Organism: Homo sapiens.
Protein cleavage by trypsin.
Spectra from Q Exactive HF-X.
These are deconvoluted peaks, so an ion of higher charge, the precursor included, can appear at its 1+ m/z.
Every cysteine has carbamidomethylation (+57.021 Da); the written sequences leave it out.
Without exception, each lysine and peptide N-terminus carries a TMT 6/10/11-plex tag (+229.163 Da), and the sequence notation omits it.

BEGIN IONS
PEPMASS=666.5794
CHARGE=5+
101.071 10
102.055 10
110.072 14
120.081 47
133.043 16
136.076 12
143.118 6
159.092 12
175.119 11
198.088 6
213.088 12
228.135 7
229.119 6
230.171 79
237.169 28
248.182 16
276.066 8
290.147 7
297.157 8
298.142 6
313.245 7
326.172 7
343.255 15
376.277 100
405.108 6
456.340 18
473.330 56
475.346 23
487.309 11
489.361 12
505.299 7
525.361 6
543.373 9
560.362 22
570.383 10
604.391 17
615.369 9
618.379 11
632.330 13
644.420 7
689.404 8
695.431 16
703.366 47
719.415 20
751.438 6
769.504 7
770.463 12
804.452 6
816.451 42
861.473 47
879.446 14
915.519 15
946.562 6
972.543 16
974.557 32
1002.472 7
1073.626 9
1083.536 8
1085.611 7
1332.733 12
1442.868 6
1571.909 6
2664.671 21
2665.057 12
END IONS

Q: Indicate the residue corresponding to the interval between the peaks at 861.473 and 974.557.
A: The gap is 113.084, which matches leucine or isoleucine (L/I), residue mass 113.084.

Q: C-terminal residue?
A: Lysine [K].

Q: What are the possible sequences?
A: {"LLSTCGLVQSVELQEKPDLAESPK": "99%"}

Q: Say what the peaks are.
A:
| m/z | ion |
|---|---|
| 376.277 | y1 |
| 473.330 | y2 |
| 237.169 | y2^2 |
| 560.362 | y3 |
| 689.404 | y4 |
| 1085.611 | y8 |
| 1442.868 | y9 |
| 1571.909 | y10 |
| 343.255 | b1 |
| 456.340 | b2 |
| 543.373 | b3 |
| 644.420 | b4 |
| 804.452 | b5 |
| 861.473 | b6 |
| 974.557 | b7 |
| 1073.626 | b8 |
| 525.361 | b3-H2O |
| 946.562 | a7 |
| 326.172 | internal-PDL |
| 615.369 | internal-QEK |
| 101.071 | imm Q |
| 102.055 | imm E |
| 133.043 | imm C(cam) |
| 230.171 | cleaved tag |